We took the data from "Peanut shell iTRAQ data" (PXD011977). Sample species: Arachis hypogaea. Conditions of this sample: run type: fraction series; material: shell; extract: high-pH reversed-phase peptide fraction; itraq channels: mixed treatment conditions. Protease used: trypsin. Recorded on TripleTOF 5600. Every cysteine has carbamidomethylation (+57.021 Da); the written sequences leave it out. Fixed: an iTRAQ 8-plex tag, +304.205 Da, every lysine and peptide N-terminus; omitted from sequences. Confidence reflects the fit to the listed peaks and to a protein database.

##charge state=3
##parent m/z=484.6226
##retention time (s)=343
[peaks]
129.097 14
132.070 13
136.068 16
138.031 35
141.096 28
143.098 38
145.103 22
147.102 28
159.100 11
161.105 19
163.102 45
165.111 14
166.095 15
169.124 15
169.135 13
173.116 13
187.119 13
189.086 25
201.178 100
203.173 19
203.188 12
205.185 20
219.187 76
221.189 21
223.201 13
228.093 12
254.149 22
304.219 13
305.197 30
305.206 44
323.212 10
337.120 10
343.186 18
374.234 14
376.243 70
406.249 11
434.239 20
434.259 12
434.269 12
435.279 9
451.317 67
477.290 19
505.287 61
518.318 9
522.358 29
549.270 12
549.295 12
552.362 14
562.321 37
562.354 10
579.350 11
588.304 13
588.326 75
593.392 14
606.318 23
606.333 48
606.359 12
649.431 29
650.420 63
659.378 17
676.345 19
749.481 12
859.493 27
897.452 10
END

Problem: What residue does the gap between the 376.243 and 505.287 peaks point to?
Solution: A gap of 129.044 fits glutamate (E), residue mass 129.043.

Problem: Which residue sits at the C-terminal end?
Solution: Lysine (K).

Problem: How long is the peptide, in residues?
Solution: A total of 9 residues.

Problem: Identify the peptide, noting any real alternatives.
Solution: {"AETPVGAAK": "99%"}

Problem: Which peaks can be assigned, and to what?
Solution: 254.15 (internal-PVG); 376.24 (b1); 451.32 (y1); 477.29 (a2); 505.29 (b2); 522.36 (y2); 588.33 (b3-H2O); 593.39 (y3); 606.33 (b3); 650.42 (y4); 749.48 (y5); 859.49 (b6)

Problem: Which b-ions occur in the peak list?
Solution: b1, b2, b3 and b6.

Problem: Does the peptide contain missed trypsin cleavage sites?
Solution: Missed sites: 0.

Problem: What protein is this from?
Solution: Phosphoribulokinase (Ahy_Scaffold1g107368, A0A444WVJ5), residues 402 to 410.